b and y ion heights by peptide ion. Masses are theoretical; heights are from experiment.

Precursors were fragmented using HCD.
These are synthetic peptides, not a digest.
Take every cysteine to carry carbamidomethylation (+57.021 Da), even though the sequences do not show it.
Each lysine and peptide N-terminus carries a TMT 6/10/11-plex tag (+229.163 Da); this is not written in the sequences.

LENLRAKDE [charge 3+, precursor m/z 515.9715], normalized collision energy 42
<pre>
148.060:7 "y1";
263.087:4 "y2";
343.254:36 "b1";
428.266:13 "b5^2+";
472.297:66 "b2";
480.787:4 "y6^2+";
537.809:14 "y7^2+";
586.340:100 "b3";
602.330:17 "y8^2+";
620.345:29 "y3";
691.382:63 "y4";
699.424:28 "b4";
926.562:13 "b6"
</pre>

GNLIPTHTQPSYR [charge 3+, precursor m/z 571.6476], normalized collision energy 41
<pre>
175.119:18 "y1";
287.192:4 "b1";
338.182:3 "y2";
401.235:62 "b2";
425.214:2 "y3";
444.720:4 "y7^2+";
514.319:100 "b3";
522.267:29 "y4";
532.309:1 "b8^2+";
543.770:1 "y9^2+";
627.403:48 "b4";
650.326:11 "y5";
724.456:2 "b5";
751.373:28 "y6";
825.503:8 "b6";
888.432:9 "y7";
989.480:5 "y8";
1086.533:13 "y9"
</pre>

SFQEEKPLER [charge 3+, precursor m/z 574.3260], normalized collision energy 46
<pre>
175.119:100 "y1";
304.162:8 "y2";
317.202:39 "b1";
417.246:4 "y3";
436.282:23 "y5^2+";
464.271:30 "b2";
500.803:4 "y6^2+";
514.298:42 "y4";
565.324:5 "y7^2+";
592.329:27 "b3";
604.340:13 "b6^2+";
702.888:3 "y9^2+";
721.372:26 "b4";
850.414:22 "b5";
871.556:3 "y5";
1000.599:2 "y6";
1129.641:3 "y7"
</pre>

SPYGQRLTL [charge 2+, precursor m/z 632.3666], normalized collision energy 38
<pre>
132.102:4 "y1";
233.150:21 "y2";
317.202:100 "b1";
346.234:1 "y3";
414.255:3 "b2";
459.753:54 "b6^2+";
474.269:5 "y8^2+";
516.295:9 "b7^2+";
566.819:19 "b8^2+";
577.318:48 "b3";
630.393:3 "y5";
634.340:22 "b4";
687.415:11 "y6";
762.398:16 "b5";
850.478:8 "y7";
947.531:77 "y8"
</pre>

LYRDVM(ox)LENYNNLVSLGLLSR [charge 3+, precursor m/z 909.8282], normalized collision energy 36
<pre>
175.119:24 "y1";
262.151:7 "y2";
331.713:4 "b3^2+";
343.254:10 "b1";
375.235:15 "y3";
389.226:37 "b4^2+";
438.761:6 "b5^2+";
488.319:4 "y4";
506.318:3 "b2";
512.278:9 "b6^2+";
545.341:36 "y5";
568.820:4 "b7^2+";
633.342:16 "b8^2+";
662.419:1 "b3";
690.363:22 "b9^2+";
731.904:1 "y13^2+";
745.457:100 "y7";
771.895:9 "b10^2+";
777.446:10 "b4";
796.426:1 "y14^2+";
828.916:19 "b11^2+";
844.525:91 "y8";
876.514:4 "b5";
885.938:30 "b12^2+";
957.609:31 "y9";
992.014:4 "b14^2+";
1023.549:3 "b6";
1035.530:3 "b15^2+";
1071.652:33 "y10";
1136.634:3 "b7";
1185.695:36 "y11";
1233.667:1 "b19^2+";
1265.676:4 "b8";
1277.183:3 "b20^2+";
1348.758:10 "y12";
1379.719:3 "b9";
1462.801:12 "y13";
1591.844:3 "y14";
1704.928:1 "y15"
</pre>

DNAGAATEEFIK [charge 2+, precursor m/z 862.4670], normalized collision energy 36
<pre>
345.197:17 "b1";
376.276:39 "y1";
459.240:15 "b2";
489.360:13 "y2";
530.277:13 "b3";
587.299:14 "b4";
636.428:14 "y3";
658.336:18 "b5";
729.373:14 "b6";
765.471:10 "y4";
830.421:100 "b7";
894.513:7 "y5";
959.463:12 "b8";
995.561:11 "y6";
1066.598:10 "y7";
1088.506:17 "b9";
1137.635:5 "y8";
1194.657:11 "y9";
1235.574:16 "b10";
1265.694:5 "y10";
1348.658:10 "b11";
1379.737:7 "y11"
</pre>

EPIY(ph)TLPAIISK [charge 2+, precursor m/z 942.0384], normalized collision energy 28
<pre>
359.213:100 "b1";
376.276:8 "y1";
463.308:17 "y2";
569.350:5 "b3";
576.392:12 "y3";
689.476:5 "y4";
762.936:20 "y11^2+";
812.379:5 "b4";
857.566:29 "y6";
913.427:3 "b5";
970.650:4 "y7";
1026.511:16 "b6";
1071.698:3 "y8";
1307.685:3 "b9";
1420.769:2 "b10";
1524.864:13 "y11"
</pre>

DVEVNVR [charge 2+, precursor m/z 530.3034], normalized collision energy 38
<pre>
175.119:100 "y1";
274.187:12 "y2";
345.197:45 "b1";
388.230:6 "y3";
444.266:22 "b2";
487.299:31 "y4";
573.308:78 "b3";
616.341:8 "y5";
672.377:32 "b4";
715.410:37 "y6";
786.419:45 "b5";
885.488:9 "b6"
</pre>

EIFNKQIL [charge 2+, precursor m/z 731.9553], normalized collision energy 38
<pre>
132.102:1 "y1";
359.213:72 "b1";
472.297:36 "b2";
545.837:37 "b5^2+";
609.866:100 "b6^2+";
619.365:24 "b3";
666.408:39 "b7^2+";
730.502:12 "y4";
733.408:17 "b4";
844.545:14 "y5";
991.614:20 "y6";
1104.698:14 "y7"
</pre>

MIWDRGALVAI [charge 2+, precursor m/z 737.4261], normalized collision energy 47
<pre>
132.102:25 "y1";
203.139:16 "y2";
361.211:100 "b1";
466.255:12 "b5^2+";
474.295:72 "b2";
494.765:8 "b6^2+";
530.284:15 "b7^2+";
586.826:8 "b8^2+";
660.374:24 "b3";
699.451:26 "y7";
775.401:46 "b4";
814.478:2 "y8";
988.524:5 "b6";
1000.557:11 "y9";
1059.561:3 "b7";
1113.641:4 "y10"
</pre>

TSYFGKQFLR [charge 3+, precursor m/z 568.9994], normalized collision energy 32
<pre>
175.119:67 "y1";
288.203:6 "y2";
331.218:8 "b1";
418.250:17 "b2";
435.271:4 "y3";
489.308:5 "y6^2+";
562.843:9 "y7^2+";
571.834:64 "b6^2+";
581.313:38 "b3";
635.863:86 "b7^2+";
644.374:10 "y8^2+";
687.890:37 "y9^2+";
709.398:100 "b8^2+";
728.382:8 "b4";
765.940:97 "b9^2+"
</pre>

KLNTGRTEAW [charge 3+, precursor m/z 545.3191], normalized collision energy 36
<pre>
205.097:100 "y1";
276.134:47 "y2";
294.218:69 "b1^2+";
350.760:32 "b2^2+";
407.781:55 "b3^2+";
458.305:35 "b4^2+";
486.816:48 "b5^2+";
564.866:8 "b6^2+";
587.428:6 "b1";
615.390:6 "b7^2+";
679.911:29 "b8^2+";
715.430:19 "b9^2+";
719.347:21 "y6";
820.395:26 "y7";
934.438:24 "y8";
1047.522:44 "y9"
</pre>